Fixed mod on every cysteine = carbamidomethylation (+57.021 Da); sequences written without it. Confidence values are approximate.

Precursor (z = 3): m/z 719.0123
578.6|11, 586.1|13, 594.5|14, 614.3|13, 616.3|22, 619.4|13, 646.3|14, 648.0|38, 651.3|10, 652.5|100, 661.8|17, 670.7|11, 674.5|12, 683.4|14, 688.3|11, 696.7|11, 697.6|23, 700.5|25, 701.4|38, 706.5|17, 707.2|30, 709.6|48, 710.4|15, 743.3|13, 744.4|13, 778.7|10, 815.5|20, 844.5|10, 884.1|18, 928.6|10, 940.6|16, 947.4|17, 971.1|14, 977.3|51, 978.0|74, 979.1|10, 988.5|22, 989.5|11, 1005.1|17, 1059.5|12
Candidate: M[Oxidation]DDDSKFVGTDLAQQVIEK
Probability: 0.99
Modified residues: oxidation on M1 | Formula: C91H147N23O35S | Error: +0.0 ppm | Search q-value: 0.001 | Neutral mass: 2154.015 Da | Order not shown by the fragments: M1-F7, V8-D11, Q15-V16, E18-K19
Ion assignments:
578.6|11 [?], 586.1|13 [?], 594.5|14 [?], 614.3|13 [b11++], 616.3|22 [y5], 619.4|13 [?], 646.3|14 [?], 648.0|38 [?], 651.3|10 [y12++], 652.5|100 [?], 661.8|17 [?], 670.7|11 [?], 674.5|12 [?], 683.4|14 [?], 688.3|11 [?], 696.7|11 [?], 697.6|23 [?], 700.5|25 [?], 701.4|38 [?], 706.5|17 [b13++], 707.2|30 [?], 709.6|48 [?], 710.4|15 [?], 743.3|13 [?], 744.4|13 [?], 778.7|10 [?], 815.5|20 [y7], 844.5|10 [?], 884.1|18 [b16++], 928.6|10 [y8], 940.6|16 [b17++], 947.4|17 [?], 971.1|14 [?], 977.3|51 [?], 978.0|74 [?], 979.1|10 [?], 988.5|22 [?], 989.5|11 [?], 1005.1|17 [?], 1059.5|12 [?]

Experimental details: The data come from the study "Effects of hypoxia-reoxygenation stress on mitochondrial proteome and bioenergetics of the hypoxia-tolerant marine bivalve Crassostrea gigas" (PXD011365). In terms of species, the sample is from Magallana gigas. Experimental condition: material: gill mitochondria; extract: phosphoprotein-enriched mitochondrial proteins. The proteins were cleaved with trypsin. Low-resolution MS/MS; allow 0.5 m/z on fragment masses.